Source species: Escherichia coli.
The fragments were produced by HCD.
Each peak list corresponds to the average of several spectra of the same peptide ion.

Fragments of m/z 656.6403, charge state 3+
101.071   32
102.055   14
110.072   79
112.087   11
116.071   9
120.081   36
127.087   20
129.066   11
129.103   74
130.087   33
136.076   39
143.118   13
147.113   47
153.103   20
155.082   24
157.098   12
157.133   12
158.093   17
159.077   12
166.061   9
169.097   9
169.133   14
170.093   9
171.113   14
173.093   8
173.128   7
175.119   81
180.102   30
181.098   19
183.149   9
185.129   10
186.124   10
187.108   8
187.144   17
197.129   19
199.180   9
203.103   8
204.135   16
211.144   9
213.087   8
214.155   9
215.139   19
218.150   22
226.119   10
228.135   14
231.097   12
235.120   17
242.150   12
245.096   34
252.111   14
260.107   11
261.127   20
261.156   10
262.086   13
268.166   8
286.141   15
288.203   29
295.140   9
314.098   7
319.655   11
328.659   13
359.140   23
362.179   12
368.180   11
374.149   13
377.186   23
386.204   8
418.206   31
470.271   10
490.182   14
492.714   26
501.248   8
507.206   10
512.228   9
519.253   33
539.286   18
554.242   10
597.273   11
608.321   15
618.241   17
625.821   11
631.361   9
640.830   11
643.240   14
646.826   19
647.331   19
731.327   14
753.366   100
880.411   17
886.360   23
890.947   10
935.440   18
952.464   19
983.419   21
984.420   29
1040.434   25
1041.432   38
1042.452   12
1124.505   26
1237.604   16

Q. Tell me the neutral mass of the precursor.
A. 1966.899 Da, obtained as 3 × (m/z − 1.00728).

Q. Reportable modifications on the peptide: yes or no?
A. Yes, the peptide is modified: oxidation on M2.

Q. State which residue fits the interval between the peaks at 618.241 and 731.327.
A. They sit 113.086 apart, and that matches leucine or isoleucine (L/I) (residue mass 113.084).

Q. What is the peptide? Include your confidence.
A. PM[Oxidation]NMQLLGDAQPHTGGER
Conf.: 0.98

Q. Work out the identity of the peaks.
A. y7+ 753.366 | y1+ 175.119 | imm. H 110.072 | b2+ 245.096 | y5+ 519.253 | imm. Q 101.071 | y4+ 418.206 | y11+ 1124.505 | y7++ 377.186 | b3+ 359.140 | y9+ 952.464 | y3++ 181.098 | y9-NH3+ 935.440 | y1-NH3+ 158.093 | b5+ 618.241 | y12+ 1237.604 | internal LGD 286.141 | imm. E 102.055 | b4+ 490.182 | b6+ 731.327 | y6++ 328.659 | internal NMQ 374.149 | imm. R-NH3 112.087 | y7-H2O++ 368.180 | y6-H2O++ 319.655 | y11-NH3++ 554.242 | b3-CH4SO+ 295.140 | y5-H2O+ 501.248

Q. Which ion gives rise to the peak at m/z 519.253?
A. m/z 519.253 is due to y5+, that is, the last 5 residues (TGGER), charge 1+.

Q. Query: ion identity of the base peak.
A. The signal at m/z 753.366 corresponds to y7+, namely the last 7 residues (PHTGGER), charge 1+.

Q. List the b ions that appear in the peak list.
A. b2, b3, b4, b5 and b6.

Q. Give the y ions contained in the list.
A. y1, y3, y4, y5, y6, y7, y9, y11 and y12.